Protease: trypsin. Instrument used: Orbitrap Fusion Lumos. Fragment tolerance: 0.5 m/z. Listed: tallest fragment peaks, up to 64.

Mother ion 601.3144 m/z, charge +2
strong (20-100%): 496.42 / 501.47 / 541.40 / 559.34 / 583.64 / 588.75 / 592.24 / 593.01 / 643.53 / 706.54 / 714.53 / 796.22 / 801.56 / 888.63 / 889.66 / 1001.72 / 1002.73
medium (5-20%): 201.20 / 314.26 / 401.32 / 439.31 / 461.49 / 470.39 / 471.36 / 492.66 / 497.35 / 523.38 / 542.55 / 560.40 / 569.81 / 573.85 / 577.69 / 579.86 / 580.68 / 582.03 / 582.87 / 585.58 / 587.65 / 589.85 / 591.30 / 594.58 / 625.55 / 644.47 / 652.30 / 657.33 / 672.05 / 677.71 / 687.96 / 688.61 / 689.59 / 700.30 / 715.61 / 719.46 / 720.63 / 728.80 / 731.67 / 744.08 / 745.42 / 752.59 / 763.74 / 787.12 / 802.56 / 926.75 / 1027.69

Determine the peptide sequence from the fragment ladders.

Precursor neutral mass is 1200.614 Da (m/z 601.3144, charge state 2+).

y series, reading in from the C-terminus, initial value water plus a proton (19.018):
y? 439.31: +420.29 = residues not identified by this step
y? 496.42: +57.11 = G
y? 643.53: +147.11 = F
y? 714.53: +71.00 = A
y? 801.56: +87.03 = S
y? 888.63: +87.07 = S
y? 1001.72: +113.09 = L/I
Subtract the last y ion from the whole peptide (MH+): 199.90 = perhaps A + E, or C + P, or L/I + S, or T + V (order unknown)

For the b series, read from the N-terminus and start from a proton (1.007):
b2 201.20: +200.19 = perhaps A + E, or C + P, or L/I + S, or T + V (order unknown)
b3 314.26: +113.06 = L/I
b? 559.34: +245.08 = perhaps M + N (order unknown)
b? 706.54: +147.20 = F
b? 926.75: +220.21 = perhaps G + Y (order unknown)
b? 1027.69: +100.94 = T
Last b -> MH+ - H2O (whole peptide): 155.92 = R

Joining the ladders at b 926.75 and y 439.31: 163.43 = Y

Sequence with mass gaps: <gap 200.19>LSSAFGYTR. I and L are not distinguished.

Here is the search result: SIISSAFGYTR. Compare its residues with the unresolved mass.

Gap 200.19 -> SI (200.116)
Peptide mass: 1200.614 Da (calculated).

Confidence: 99%
Interpreted peaks:
- y9++, 501.47
- y8, 888.63
- y9, 1001.72
- parent-H2O++, 592.24
- y5, 643.53
- y4, 496.42
- y7, 801.56
- y6, 714.53
- y9 iso1, 1002.73
- y8 iso1, 889.66
- b6, 559.34
- b6-H2O, 541.40
- b7, 706.54
- y5 iso1, 644.47
- b3, 314.26
- b9, 926.75
- y6 iso1, 715.61
- y7 iso1, 802.56
- b5-H2O, 470.39
- b2, 201.20
- y3, 439.31
- b7-H2O, 688.61
- b10, 1027.69
- b6 iso1, 560.40
- y5-H2O, 625.55
- b6-H2O iso1, 542.55
- y4 iso1, 497.35